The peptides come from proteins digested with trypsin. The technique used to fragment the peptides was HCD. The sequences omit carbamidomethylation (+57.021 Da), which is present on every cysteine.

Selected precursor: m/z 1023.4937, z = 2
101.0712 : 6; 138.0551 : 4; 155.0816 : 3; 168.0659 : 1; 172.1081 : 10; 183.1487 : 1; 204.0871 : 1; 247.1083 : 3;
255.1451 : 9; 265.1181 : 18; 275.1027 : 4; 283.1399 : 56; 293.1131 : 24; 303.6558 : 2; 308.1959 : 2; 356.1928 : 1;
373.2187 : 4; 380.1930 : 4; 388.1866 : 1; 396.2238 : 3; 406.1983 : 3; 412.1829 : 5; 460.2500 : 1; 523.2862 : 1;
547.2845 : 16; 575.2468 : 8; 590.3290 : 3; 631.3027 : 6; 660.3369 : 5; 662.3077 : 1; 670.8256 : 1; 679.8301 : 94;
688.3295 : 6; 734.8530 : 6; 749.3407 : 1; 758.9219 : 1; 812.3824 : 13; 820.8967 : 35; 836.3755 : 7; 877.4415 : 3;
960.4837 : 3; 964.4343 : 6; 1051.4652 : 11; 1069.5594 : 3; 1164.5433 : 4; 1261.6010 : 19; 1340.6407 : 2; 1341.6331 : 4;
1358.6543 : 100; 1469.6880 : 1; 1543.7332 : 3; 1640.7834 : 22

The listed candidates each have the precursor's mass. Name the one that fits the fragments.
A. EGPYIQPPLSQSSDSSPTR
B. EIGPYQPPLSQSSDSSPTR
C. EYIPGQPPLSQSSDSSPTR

Answer: C
Matched b and y ions by option: 14 for A, 14 for B and 20 for C.

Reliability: almost certain
Peaks accounted for: y13+ (1358.6543); y13++ (679.8301); int PGQ (283.1399); y16++ (820.8967); b2+ (293.1131); y16+ (1640.7834); y12+ (1261.6010); a2+ (265.1181); y5+ (547.2845); y16-NH3++ (812.3824); y10+ (1051.4652); y8+ (836.3755); y14-H2O++ (734.8530); b6+ (688.3295); y12++ (631.3027); immonium Q (101.0712); y9+ (964.4343); a6+ (660.3369); y13-NH3+ (1341.6331); int PGQP (380.1930); b2-H2O+ (275.1027); y3+ (373.2187); y11+ (1164.5433); b3+ (406.1983); y15+ (1543.7332); int PG (155.0816); int IPGQ (396.2238); y17++ (877.4415); int PGQPPL (590.3290); y13-H2O+ (1340.6407); int PPL (308.1959); y13-H2O++ (670.8256); y14-NH3+ (1469.6880); b3-H2O+ (388.1866); int PPLSQ (523.2862); y4+ (460.2500); y3-NH3+ (356.1928); y6+ (662.3077); y7+ (749.3407)